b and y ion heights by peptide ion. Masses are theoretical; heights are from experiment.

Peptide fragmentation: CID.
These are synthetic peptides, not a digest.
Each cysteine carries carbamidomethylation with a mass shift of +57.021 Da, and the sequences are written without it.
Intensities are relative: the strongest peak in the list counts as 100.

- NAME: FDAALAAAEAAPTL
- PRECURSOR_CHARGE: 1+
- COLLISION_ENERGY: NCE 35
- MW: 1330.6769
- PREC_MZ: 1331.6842
589.298 / 1 <b6>
660.335 / 4 <b7>
731.372 / 9 <b8>
814.430 / 1 <y9>
860.415 / 15 <b9>
931.452 / 43 <b10>
1002.489 / 100 <b11>
1099.542 / 1 <b12>
1200.589 / 5 <b13>
//

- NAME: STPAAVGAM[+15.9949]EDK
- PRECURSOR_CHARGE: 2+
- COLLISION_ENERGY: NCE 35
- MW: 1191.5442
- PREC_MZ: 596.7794
428.214 / 2 <b5>
502.740 / 100 <y10(2+)>
527.282 / 4 <b6>
538.218 / 1 <y4>
609.255 / 2 <y5>
666.276 / 13 <y6>
765.345 / 7 <y7>
836.382 / 3 <y8>
1004.472 / 6 <y10>
//

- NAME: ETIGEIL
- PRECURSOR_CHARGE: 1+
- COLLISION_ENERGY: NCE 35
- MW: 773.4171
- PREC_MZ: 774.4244
245.186 / 1 <y2>
344.182 / 3 <b3>
401.203 / 3 <b4>
431.250 / 5 <y4>
530.246 / 38 <b5>
544.334 / 18 <y5>
643.330 / 100 <b6>
645.382 / 1 <y6>
//

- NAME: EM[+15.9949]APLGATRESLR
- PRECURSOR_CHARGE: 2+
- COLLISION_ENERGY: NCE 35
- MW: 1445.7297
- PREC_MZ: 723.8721
375.235 / 26 <y3>
472.237 / 9 <b9(2+)>
504.278 / 9 <y4>
550.315 / 30 <y10(2+)>
585.833 / 13 <y11(2+)>
659.351 / 100 <y12(2+)>
660.379 / 65 <y5>
686.318 / 9 <b7>
787.365 / 4 <b8>
1072.509 / 17 <b10>
1272.625 / 17 <b12>
//